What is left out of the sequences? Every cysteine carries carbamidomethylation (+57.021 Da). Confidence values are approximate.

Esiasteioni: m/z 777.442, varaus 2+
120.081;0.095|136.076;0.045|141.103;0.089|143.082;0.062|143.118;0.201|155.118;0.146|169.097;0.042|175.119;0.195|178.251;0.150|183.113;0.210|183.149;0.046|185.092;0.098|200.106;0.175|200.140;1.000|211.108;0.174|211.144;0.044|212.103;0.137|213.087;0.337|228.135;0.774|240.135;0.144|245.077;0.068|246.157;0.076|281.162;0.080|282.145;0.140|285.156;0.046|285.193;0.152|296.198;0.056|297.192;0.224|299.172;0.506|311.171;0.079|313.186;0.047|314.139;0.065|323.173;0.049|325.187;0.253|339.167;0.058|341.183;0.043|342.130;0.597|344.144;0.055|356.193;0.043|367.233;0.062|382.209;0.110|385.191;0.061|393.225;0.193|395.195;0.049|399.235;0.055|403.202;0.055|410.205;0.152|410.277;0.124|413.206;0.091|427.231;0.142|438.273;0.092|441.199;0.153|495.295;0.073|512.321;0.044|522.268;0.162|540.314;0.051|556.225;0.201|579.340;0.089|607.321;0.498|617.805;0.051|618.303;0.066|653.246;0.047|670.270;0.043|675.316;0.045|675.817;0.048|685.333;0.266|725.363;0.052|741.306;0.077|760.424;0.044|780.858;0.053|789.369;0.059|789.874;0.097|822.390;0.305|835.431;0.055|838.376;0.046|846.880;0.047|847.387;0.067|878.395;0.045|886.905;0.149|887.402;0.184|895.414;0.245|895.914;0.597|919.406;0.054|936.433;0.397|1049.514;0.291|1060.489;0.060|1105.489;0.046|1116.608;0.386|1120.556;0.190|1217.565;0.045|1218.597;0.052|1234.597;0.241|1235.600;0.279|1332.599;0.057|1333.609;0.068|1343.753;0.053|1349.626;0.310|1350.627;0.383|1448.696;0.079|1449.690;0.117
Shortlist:
1) IPGGLPAIIDPSTFR, 90%
Mods: none
Molecular formula: C72H116N18O20
Cleavages seen: 6 of 14
Species: Neomoorella thermoacetica
Precursor neutral mass: 1552.869 Da
Stretches of unproven order: I1-P2, P6-I8, I9-D10, P11-F14
Peak labels: 120.081 immonium F, 175.119 y1+, 183.149 a2+, 211.144 b2+, 297.192 a4+, 325.187 b4+, 410.277 a5+, 438.273 b5+, 607.321 y5+, 835.431 y7+, 1116.608 y10+
Likely also present: NLAAGIPDEVDNALNHYEFAR/3 at m/z 777.05, with 228.135 b2+, 246.157 y2+, 299.172 b3+, 393.225 y3+, 427.231 b5+, 522.268 y4+, 540.314 b6+, 685.333 y5+, 822.390 y6+, 936.433 y7+, 1049.514 y8+, 1120.556 y9+, 1234.597 y10+, 1349.626 y11+, 1448.696 y12+

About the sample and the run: In terms of species, the sample is from Moorella thermoacetica ATCC 39073. Recorded for this sample: strain: ATCC 39073. Peptides were generated by digestion with trypsin. Instrument: Orbitrap Fusion Lumos; fragmentation: HCD.